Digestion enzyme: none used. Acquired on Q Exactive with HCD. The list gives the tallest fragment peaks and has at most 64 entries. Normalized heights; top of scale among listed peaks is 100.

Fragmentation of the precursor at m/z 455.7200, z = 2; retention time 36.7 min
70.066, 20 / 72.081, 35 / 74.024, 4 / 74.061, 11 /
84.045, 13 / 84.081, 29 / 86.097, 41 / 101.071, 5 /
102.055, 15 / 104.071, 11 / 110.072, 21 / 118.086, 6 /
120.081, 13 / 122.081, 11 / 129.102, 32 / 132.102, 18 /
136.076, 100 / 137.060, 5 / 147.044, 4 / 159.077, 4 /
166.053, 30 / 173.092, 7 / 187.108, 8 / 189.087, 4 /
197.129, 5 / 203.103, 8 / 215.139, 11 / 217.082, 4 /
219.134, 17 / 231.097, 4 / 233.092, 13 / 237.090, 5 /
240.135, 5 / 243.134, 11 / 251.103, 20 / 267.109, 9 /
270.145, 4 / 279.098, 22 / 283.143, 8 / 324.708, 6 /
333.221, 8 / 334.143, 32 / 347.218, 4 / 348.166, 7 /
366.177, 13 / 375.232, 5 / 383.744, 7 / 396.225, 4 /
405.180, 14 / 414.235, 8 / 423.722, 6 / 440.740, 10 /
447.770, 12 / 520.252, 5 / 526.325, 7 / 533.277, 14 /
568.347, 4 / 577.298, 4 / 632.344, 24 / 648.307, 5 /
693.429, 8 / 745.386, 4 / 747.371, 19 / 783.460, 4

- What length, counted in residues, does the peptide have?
  It has 8 residues.

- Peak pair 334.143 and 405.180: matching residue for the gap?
  Gap of 71.037 observed, consistent with residue mass 71.037 for alanine (A).

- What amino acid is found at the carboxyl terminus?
  M (methionine).

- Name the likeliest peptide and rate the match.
  YDVKAPAM(+15.99)
Match probability: 0.99

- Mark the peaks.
  166.053 y1
237.090 y2
334.143 y3
405.180 y4
533.277 y5
632.344 y6
747.371 y7
279.098 b2
577.298 b5
745.386 b7
102.055 y1-CH4SO
173.092 y2-CH4SO
270.145 y3-CH4SO
568.347 y6-CH4SO
251.103 a2
423.722 parent-CH4SO++
240.135 internal-APA
414.235 internal-DVKA
70.066 Imm-P
72.081 Imm-V
84.081 Imm-K-NH3
136.076 Imm-Y

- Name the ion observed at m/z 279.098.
  At m/z 279.098: b2, corresponding to the first 2 residues (YD), charge 1+.

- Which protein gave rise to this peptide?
  Small ribosomal subunit protein eS1 (RPS3A, P61247), residues 31 to 38.